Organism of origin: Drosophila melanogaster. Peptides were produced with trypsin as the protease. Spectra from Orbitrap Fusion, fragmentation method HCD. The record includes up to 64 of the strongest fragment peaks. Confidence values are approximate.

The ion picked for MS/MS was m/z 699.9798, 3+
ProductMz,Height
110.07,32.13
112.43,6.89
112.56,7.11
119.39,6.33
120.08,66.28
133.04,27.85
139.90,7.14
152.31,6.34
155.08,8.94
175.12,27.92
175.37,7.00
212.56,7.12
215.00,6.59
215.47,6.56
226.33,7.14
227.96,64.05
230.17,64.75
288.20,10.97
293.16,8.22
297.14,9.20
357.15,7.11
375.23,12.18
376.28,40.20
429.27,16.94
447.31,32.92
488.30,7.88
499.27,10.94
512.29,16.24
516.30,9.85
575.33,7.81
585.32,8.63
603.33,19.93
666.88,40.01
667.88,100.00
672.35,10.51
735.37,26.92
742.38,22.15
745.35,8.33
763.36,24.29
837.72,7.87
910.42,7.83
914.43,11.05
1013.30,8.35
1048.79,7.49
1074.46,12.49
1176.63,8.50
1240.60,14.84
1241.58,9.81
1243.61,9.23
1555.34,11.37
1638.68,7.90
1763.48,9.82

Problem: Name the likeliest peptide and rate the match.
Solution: [TMT6plex]-AQSSC[Carbamidomethyl]FNC[Carbamidomethyl]GDTEHSLR (very strong, 99%)

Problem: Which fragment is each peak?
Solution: y1+ at 175.12; y2+ at 288.20; y3+ at 375.23; y4+ at 512.29; y6+ at 742.38; y8+ at 914.43; y9+ at 1074.46; b2+ at 429.27; b3+ at 516.30; b4+ at 603.33; b5+ at 763.36; b6+ at 910.42; b3-NH3+ at 499.27; b4-H2O+ at 585.32; b5-H2O+ at 745.35; a3+ at 488.30; a4+ at 575.33; a5+ at 735.37; immonium H at 110.07; immonium F at 120.08; immonium C(cam) at 133.04; intact tag at 230.17

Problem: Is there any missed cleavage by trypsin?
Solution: No.

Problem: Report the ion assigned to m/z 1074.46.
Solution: m/z 1074.46 = y9+; the last 9 residues (CGDTEHSLR), charge 1+.

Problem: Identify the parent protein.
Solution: Zinc finger CCHC domain-containing protein 8 homolog (CG4622, Q2PE14), residues 181 to 196.

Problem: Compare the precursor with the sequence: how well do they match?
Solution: Calculation gives m/z 699.9808, hence an error of -1.5 ppm.